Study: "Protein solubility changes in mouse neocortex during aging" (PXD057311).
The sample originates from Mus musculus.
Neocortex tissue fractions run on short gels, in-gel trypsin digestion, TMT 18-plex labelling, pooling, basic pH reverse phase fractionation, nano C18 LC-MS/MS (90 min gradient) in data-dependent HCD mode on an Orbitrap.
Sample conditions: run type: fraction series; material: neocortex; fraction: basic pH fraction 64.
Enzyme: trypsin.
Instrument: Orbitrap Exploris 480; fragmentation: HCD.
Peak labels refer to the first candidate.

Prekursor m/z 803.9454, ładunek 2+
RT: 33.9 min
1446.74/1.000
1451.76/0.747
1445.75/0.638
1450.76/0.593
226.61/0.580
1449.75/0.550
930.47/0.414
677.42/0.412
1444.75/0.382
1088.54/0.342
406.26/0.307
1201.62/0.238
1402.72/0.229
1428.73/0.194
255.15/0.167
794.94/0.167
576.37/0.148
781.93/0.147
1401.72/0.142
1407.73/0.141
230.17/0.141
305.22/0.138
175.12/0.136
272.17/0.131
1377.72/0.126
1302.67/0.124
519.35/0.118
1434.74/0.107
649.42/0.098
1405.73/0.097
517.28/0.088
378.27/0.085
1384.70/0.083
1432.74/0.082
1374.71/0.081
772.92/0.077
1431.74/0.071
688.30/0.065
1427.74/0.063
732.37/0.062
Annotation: [(175.12, "y1 +R"), (272.17, "y2 +P"), (517.28, "y5 +GST"), (732.37, "y7 +QS"), (930.47, "y9 +PT"), (1088.54, "y11 +GT"), (1201.62, "y12 +L"), (406.26, "b1 +(+304.21)-T"), (519.35, "b2 +L"), (576.37, "b3 +G"), (677.42, "b4 +T"), (255.15, "y2-17"), (378.27, "a1"), (649.42, "a4"), (794.94, "p-18^2"), (305.22, "intact tag")]
Proposed sequence: (+304.21)-TLGTPTQSGSTPR
Confidence in the match: secure
Elemental formula: C61[13C]7H116N18[15N]2O24 | Calculated mass: 1605.8647 Da | Share of listed intensity explained: 32% | From protein: Nucleoporin NUP35 (Nup35, Q8R4R6) | Protein's organism: Mus musculus | Order not fixed by the main ion series: P5-T6, Q7-S8, G9-T11